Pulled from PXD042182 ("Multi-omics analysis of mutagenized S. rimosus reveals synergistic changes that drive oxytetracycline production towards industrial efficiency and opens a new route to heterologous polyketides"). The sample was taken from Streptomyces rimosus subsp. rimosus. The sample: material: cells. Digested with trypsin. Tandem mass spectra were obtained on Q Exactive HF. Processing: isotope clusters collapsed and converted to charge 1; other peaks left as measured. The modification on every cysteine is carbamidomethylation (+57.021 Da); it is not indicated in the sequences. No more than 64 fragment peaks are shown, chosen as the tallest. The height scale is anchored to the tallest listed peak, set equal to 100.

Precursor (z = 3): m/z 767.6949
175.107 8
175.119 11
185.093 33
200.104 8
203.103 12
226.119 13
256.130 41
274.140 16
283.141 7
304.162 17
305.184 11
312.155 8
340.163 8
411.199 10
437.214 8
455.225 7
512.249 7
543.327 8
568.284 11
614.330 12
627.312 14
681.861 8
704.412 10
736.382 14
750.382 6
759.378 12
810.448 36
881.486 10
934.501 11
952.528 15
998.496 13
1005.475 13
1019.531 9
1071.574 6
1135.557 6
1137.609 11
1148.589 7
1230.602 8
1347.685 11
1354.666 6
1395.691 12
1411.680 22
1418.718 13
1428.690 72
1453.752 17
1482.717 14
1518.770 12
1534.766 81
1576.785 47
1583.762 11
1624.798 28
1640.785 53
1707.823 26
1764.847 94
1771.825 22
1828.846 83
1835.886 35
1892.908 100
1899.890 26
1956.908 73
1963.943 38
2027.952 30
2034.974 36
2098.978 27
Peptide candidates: {"TTAAGAGMGTAGAAGAPGM(+15.99)RPPEER": 0.95}
Modified residues: oxidation on M19
Chemical formula: C92H153N31O34S2
Calculated mass: 2300.0638 Da
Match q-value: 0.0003
From protein: PRC-barrel domain protein (SRIMR7_11620, A0ABY3YY85)
Residues: 119-143
Neutral mass: 2300.063 Da
Residues the ladder does not order: G7-M8, A13-R20, P22-E23
Fragment annotation: 175.107 [a(2)] | 175.119 [y(1)] | 185.093 [b(2)-H2O] | 200.104 [int AAG] | 203.103 [b(2)] | 226.119 [int GAP] | 256.130 [b(3)-H2O] | 274.140 [b(3)] | 283.141 [int GAPG] | 304.162 [y(2)] | 455.225 [b(6)-H2O] | 512.249 [b(7)-H2O] | 627.312 [y(5)] | 1005.475 [y(22)-H2O++] | 1148.589 [y(11)-CH4SO] | 1347.685 [y(14)-CH4SO] | 1354.666 [y(13)] | 1411.680 [y(14)] | 1418.718 [y(15)-CH4SO] | 1482.717 [y(15)] | 1576.785 [y(17)-CH4SO] | 1583.762 [y(16)] | 1640.785 [y(17)] | 1707.823 [y(18)-CH4SO] | 1764.847 [y(19)-CH4SO] | 1771.825 [b(21)] | 1828.846 [y(19)] | 1835.886 [y(20)-CH4SO] | 1892.908 [y(21)-CH4SO] | 1899.890 [y(20)] | 1956.908 [y(21)] | 1963.943 [y(22)-CH4SO] | 2027.952 [y(22)] | 2034.974 [y(23)-CH4SO] | 2098.978 [y(23)]